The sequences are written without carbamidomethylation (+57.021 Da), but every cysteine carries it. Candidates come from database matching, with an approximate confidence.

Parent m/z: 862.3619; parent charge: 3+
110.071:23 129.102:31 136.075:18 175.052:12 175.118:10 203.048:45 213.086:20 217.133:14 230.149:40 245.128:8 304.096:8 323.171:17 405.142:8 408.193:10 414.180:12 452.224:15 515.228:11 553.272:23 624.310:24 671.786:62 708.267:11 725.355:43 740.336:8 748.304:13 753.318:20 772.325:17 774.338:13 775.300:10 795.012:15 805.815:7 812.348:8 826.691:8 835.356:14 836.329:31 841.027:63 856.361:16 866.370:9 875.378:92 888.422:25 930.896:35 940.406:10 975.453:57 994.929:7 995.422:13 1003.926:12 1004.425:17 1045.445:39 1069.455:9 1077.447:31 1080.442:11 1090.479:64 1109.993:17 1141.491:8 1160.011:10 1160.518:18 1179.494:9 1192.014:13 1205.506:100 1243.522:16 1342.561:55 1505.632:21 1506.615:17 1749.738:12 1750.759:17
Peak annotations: 175.118 y(1); 452.224 y(4); 553.272 y(5); 624.310 y(6); 725.355 y(7); 888.422 y(8); 975.453 y(9); 1090.479 y(10); 1205.506 y(11); 1342.561 y(12); 671.786 y(12)(2+); 1505.632 y(13); 753.318 y(13)(2+); 1749.738 y(15); 875.378 y(15)(2+); 1003.926 y(17)(2+); 1077.447 y(18)(2+); 1141.491 y(19)(2+); 1192.014 y(20)(2+); 795.012 y(20)(3+); 203.048 b(1); 304.096 b(2); 708.267 b(5); 836.329 b(6); 1080.442 b(8); 1243.522 b(9); 748.304 b(11)(2+); 805.815 b(12)(2+); 866.370 y(15)-H2O(2+); 930.896 y(16)-NH3(2+); 994.929 y(17)-H2O(2+); 995.422 y(17)-NH3(2+); 1045.445 y(18)-CH4SO(2+); 1160.011 y(20)-CH4SO(2+); 414.180 b(3)-H2O; 515.228 b(4)-CH4SO; 772.325 b(6)-CH4SO; 175.052 a(1); 841.027 p-CH4SO(3+); 856.361 p-H2O(3+); 217.133 internal PF-CO; 230.149 internal TK; 245.128 internal PF; 405.142 internal M(+15.99)EQ; 408.193 internal PFY; 775.300 internal PFYHDD; 110.071 immonium H; 136.075 immonium Y; 1004.425 y(17)(2+)+i; 1160.518 y(20)-CH4SO(2+)+i
Plausible peptides:
1. (+42.01)-CTKM(+15.99)EQPFYHDDSYTATGYGR (99%)
Mods: acetylation on the N-terminus and oxidation on M4; Chemical formula: C111H157N29O39S2; Calculated mass: 2584.0635 Da; Error: +0.1 ppm; Cleavages seen: 17 of 20; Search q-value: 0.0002; Source protein: Transcription factor JunB (JUNB, P17275); Position in protein: 2-22; Taxon: Homo sapiens; Residues the ladder does not order: P7-F8, G18-G20

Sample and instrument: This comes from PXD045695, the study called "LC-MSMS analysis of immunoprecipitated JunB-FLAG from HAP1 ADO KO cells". The specimen is from Homo sapiens. The sample: strain: HAP1; material: cells; genotype: ADO knockout, transfected with JUNB-FLAG plasmid; health: chronic myelogenous leukemia derived cell line; treatment: non-targeting control siRNA; dose: 25 nM siRNA; medium: IMDM; extract: JUNB-FLAG immunoprecipitation (Flag-Trap), Arg-C digest. Fragmentation by HCD; spectra measured on Orbitrap Eclipse.